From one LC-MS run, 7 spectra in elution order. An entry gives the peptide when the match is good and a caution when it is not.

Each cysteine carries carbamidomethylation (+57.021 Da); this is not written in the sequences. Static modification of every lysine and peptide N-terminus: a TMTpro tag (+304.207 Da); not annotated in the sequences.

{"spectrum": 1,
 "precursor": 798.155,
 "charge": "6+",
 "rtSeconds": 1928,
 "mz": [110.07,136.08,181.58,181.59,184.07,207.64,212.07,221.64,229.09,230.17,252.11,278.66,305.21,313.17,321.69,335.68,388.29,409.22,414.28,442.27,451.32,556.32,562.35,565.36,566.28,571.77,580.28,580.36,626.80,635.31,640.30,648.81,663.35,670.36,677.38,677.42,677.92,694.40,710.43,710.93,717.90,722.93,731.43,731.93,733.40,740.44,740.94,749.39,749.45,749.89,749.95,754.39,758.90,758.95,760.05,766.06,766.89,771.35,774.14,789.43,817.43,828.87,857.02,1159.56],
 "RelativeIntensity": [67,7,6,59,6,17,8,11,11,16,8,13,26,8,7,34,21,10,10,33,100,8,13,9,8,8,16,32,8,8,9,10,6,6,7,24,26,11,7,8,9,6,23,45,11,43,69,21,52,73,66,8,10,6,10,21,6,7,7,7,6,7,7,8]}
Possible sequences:
#1 HNNFNNNHMNNYNGHNNNNNDDDDNGDHS(+79.97)DNNNEK, probability 0.80
#2 HNNFNNNHMNNY(+79.97)NGHNNNNNDDDDNGDHSDNNNEK, probability 0.10
Same sequence; the site is what is uncertain.
Explained peaks, taking the likeliest candidate: 110.07 (imm. H), 136.08 (imm. Y), 221.64 (b1(2+)), 278.66 (b2(2+)), 305.21 (tag ion), 335.68 (b3(2+)), 409.22 (b4(2+)), 414.28 (a1), 442.27 (b1), 451.32 (y1), 556.32 (b2), 562.35 (y2-H2O), 571.77 (b7-NH3(2+)), 580.28 (b7(2+)), 580.36 (y2), 640.30 (b8-NH3(2+)), 648.81 (b8(2+)), 670.36 (b3), 677.38 (y3-NH3), 694.40 (y3), 771.35 (b10(2+)), 817.43 (b4), 1159.56 (b7)

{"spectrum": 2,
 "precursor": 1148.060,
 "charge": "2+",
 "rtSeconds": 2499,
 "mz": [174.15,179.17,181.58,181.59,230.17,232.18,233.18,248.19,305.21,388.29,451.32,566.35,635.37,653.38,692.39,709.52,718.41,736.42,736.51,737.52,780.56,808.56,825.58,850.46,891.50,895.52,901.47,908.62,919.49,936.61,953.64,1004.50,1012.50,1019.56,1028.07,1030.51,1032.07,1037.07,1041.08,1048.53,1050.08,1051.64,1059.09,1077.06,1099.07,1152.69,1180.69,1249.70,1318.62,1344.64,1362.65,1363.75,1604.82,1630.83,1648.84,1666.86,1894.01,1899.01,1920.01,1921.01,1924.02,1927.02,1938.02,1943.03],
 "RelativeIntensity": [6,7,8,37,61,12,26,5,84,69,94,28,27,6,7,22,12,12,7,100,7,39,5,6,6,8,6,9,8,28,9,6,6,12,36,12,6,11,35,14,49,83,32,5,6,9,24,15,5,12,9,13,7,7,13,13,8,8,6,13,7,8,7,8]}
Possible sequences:
#1 KAQDES(+79.97)NT(+79.97)SDK, probability 0.55
#2 KAQDES(+79.97)NTS(+79.97)DK, probability 0.45
Same sequence; the site is what is uncertain.
Explained peaks, taking the likeliest candidate: 305.21 (tag ion), 451.32 (y1), 566.35 (y2), 635.37 (y3-H2O), 653.38 (y3), 709.52 (a1), 736.42 (y4-H3PO4), 737.52 (b1), 780.56 (a2), 808.56 (b2), 850.46 (y5-H3PO4), 908.62 (a3), 936.61 (b3), 1051.64 (b4), 1099.07 (parent-H3PO4(2+)), 1152.69 (a5), 1180.69 (b5), 1249.70 (b6-H3PO4), 1363.75 (b7-H3PO4)

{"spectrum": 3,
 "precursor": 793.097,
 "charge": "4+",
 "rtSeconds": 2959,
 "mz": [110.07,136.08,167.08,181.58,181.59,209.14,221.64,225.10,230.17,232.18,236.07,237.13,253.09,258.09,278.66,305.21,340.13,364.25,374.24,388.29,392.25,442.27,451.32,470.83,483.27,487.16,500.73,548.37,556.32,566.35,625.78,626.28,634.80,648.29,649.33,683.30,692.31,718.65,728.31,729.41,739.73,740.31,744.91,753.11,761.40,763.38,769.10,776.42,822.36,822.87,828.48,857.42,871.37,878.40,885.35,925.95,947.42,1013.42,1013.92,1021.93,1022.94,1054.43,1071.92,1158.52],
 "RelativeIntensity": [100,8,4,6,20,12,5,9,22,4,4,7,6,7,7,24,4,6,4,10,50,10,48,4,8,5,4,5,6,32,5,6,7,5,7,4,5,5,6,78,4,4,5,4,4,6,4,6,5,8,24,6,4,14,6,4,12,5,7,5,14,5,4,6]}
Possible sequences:
#1 SPCNDS(+79.97)PNHSFNNM(+15.99)SDHVYDK, probability 0.98
Explained peaks: 110.07 (imm. H), 136.08 (imm. Y), 209.14 (int(HV-CO)), 225.10 (int(HS)), 237.13 (int(HV)), 253.09 (int(DH)), 258.09 (int(PC)), 305.21 (tag ion), 340.13 (int(SDH)), 364.25 (a1), 392.25 (b1), 451.32 (y1), 483.27 (y5(2+)), 487.16 (int(PCND)), 566.35 (y2), 648.29 (b9-H3PO4(2+)), 649.33 (b3), 729.41 (y3), 763.38 (b4), 822.36 (b12-H3PO4(2+)), 822.87 (b12-H3PO4(2+) M+1), 828.48 (y4), 878.40 (b5), 947.42 (b6-H3PO4), 1158.52 (b8-H3PO4)

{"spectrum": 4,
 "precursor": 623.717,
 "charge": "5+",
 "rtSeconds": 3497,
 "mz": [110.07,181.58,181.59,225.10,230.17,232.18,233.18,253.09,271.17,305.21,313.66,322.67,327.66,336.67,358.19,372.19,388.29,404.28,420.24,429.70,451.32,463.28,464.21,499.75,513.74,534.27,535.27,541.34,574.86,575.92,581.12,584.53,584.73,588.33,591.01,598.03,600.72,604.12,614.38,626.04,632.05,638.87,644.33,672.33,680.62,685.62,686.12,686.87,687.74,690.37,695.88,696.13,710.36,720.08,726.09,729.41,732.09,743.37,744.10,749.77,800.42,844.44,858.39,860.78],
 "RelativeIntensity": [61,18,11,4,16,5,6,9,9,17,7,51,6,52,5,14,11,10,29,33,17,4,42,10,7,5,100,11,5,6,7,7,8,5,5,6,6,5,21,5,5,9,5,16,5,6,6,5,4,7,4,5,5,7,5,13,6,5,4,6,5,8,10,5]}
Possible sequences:
#1 DDHADS(+79.97)VT(+79.97)TKKDDYK, probability 0.55
#2 DDHADS(+79.97)VTT(+79.97)KKDDYK, probability 0.45
Same sequence; the site is what is uncertain.
Explained peaks, taking the likeliest candidate: 110.07 (imm. H), 225.10 (int(DH-CO)), 253.09 (int(DH)), 305.21 (tag ion), 327.66 (b3-H2O(2+)), 336.67 (b3(2+)), 372.19 (b4(2+)), 420.24 (b1), 429.70 (b5(2+)), 451.32 (y1), 464.21 (b6-H3PO4(2+)), 513.74 (b7-H3PO4(2+)), 535.27 (b2), 604.12 (parent-H3PO4(5+)), 614.38 (y2), 638.87 (y5(2+)), 644.33 (a3), 672.33 (b3), 729.41 (y3), 743.37 (b4), 844.44 (y4), 858.39 (b5)

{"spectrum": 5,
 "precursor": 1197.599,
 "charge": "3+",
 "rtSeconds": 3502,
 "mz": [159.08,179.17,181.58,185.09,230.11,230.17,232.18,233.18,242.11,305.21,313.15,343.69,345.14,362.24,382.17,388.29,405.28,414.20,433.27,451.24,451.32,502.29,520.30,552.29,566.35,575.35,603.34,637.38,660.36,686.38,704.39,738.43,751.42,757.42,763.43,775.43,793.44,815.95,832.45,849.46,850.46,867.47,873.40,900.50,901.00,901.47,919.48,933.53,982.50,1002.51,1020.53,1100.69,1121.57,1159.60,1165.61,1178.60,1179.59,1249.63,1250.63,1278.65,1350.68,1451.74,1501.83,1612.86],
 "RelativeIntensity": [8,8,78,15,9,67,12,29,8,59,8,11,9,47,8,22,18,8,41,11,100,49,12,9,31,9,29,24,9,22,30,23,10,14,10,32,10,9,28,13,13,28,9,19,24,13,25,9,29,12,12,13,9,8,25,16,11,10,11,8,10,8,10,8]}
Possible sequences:
#1 GASTTAGS(+79.97)TTGATTGANAVQSKDETADK, probability 0.45
#2 GASTTAGST(+79.97)TGATTGANAVQSKDETADK, probability 0.15
#3 GAST(+79.97)TAGSTTGATTGANAVQSKDETADK, probability 0.10
#4 GASTTAGSTT(+79.97)GATTGANAVQSKDETADK, probability 0.10
#5 other, probability 0.20
Same sequence; the site is what is uncertain.
Explained peaks, taking the likeliest candidate: 159.08 (int(AS)), 230.11 (int(TAG)), 305.21 (tag ion), 362.24 (b1), 405.28 (a2), 433.27 (b2), 451.32 (y1), 502.29 (b3-H2O), 520.30 (b3), 566.35 (y2), 603.34 (b4-H2O), 637.38 (y3), 704.39 (b5-H2O), 738.43 (y4), 751.42 (y8(2+)), 763.43 (int(QSKD)), 775.43 (b6-H2O), 793.44 (b6), 832.45 (b7-H2O), 849.46 (y5-H2O), 850.46 (b7), 867.47 (y5), 900.50 (y11(2+)), 901.00 (y11(2+) M+1), 919.48 (b8-H3PO4), 982.50 (y6), 1020.53 (b9-H3PO4), 1121.57 (b10-H3PO4), 1178.60 (b11-H3PO4), 1249.63 (b12-H3PO4), 1250.63 (b12-H3PO4 M+1), 1350.68 (b13-H3PO4), 1451.74 (b14-H3PO4), 1501.83 (y8), 1612.86 (y9-NH3)

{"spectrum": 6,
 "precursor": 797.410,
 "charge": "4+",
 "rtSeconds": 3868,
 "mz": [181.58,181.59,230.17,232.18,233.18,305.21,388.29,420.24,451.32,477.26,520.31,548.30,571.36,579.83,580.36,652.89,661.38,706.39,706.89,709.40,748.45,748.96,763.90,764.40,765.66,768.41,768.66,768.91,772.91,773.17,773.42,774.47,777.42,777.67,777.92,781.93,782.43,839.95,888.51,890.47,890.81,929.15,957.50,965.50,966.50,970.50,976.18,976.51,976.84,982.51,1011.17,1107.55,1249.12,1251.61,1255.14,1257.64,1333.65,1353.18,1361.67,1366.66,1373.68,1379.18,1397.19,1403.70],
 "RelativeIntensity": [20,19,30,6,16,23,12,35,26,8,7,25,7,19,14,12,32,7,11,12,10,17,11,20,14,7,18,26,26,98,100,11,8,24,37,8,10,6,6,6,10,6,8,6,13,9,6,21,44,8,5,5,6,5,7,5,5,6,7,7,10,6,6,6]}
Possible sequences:
#1 DGAIINNRPSS(+79.97)DEEYKEEK, probability 0.55
#2 DGAIINNRPS(+79.97)SDEEYKEEK, probability 0.45
Same sequence; the site is what is uncertain.
Explained peaks, taking the likeliest candidate: 305.21 (tag ion), 420.24 (b1), 451.32 (y1), 477.26 (b2), 520.31 (a3), 548.30 (b3), 571.36 (y4(2+)), 579.83 (b8(2+)), 580.36 (y2), 652.89 (y5(2+)), 661.38 (b4), 706.39 (b11-H3PO4(2+)), 706.89 (b11-H3PO4(2+) M+1), 709.40 (y3), 763.90 (b12-H3PO4(2+)), 772.91 (parent-H3PO4(4+)), 773.42 (y7-NH3(2+)), 774.47 (b5), 781.93 (y7(2+)), 782.43 (y7(2+) M+1), 888.51 (b6), 1255.14 (b17-H3PO4(2+))

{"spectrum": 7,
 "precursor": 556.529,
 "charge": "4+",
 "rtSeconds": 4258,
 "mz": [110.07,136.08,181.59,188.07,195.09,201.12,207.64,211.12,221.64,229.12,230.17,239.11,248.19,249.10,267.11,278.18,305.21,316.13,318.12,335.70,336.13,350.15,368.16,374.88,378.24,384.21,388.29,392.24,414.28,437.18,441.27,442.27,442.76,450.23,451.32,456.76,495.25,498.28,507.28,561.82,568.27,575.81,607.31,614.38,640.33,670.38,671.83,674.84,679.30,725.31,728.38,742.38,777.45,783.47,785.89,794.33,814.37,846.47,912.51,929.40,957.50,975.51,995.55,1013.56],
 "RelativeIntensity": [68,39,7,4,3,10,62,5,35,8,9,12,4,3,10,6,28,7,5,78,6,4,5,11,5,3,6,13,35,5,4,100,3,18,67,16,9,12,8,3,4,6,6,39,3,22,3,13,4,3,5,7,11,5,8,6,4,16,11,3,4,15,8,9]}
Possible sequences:
#1 HLDLETHES(+79.97)YYK, probability 0.99
Explained peaks: 110.07 (imm. H), 136.08 (imm. Y), 201.12 (int(LD-CO)), 211.12 (int(TH-CO)), 221.64 (b1(2+)), 229.12 (int(LD)), 239.11 (int(TH)), 249.10 (int(HE-H2O)), 267.11 (int(HE)), 278.18 (b2(2+)), 305.21 (tag ion), 335.70 (b3(2+)), 350.15 (int(ETH-H2O)), 368.16 (int(ETH)), 384.21 (b7(3+)), 392.24 (b4(2+)), 414.28 (a1), 442.27 (b1), 451.32 (y1), 456.76 (b5(2+)), 498.28 (b6-H2O(2+)), 507.28 (b6(2+)), 575.81 (b7(2+)), 607.31 (y7-H3PO4(2+)), 614.38 (y2), 640.33 (b8(2+)), 670.38 (b3), 671.83 (y8-H3PO4(2+)), 674.84 (b9-H3PO4(2+)), 728.38 (y9-H3PO4(2+)), 777.45 (y3), 783.47 (b4), 785.89 (y10-H3PO4(2+)), 846.47 (y4-H3PO4), 912.51 (b5), 975.51 (y5-H3PO4), 995.55 (b6-H2O), 1013.56 (b6)

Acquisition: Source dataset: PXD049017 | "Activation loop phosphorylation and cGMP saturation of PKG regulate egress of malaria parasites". The sample originates from Plasmodium falciparum 3D7. Recorded for this sample: strain: 3D7; material: schizonts; treatment: compound 2 for 2 h then washout for 15 min; extract: phosphopeptides (SMOAC TiO2 and Fe-NTA), high pH reversed-phase fraction; tmt mix: PKG-GFP control, pkg T695A and pkg T695E lines (rapamycin treated), 3 biological x 2 technical replicates; fraction: 4. The peptides come from proteins digested with trypsin. Instrument and fragmentation method: Orbitrap Eclipse, HCD.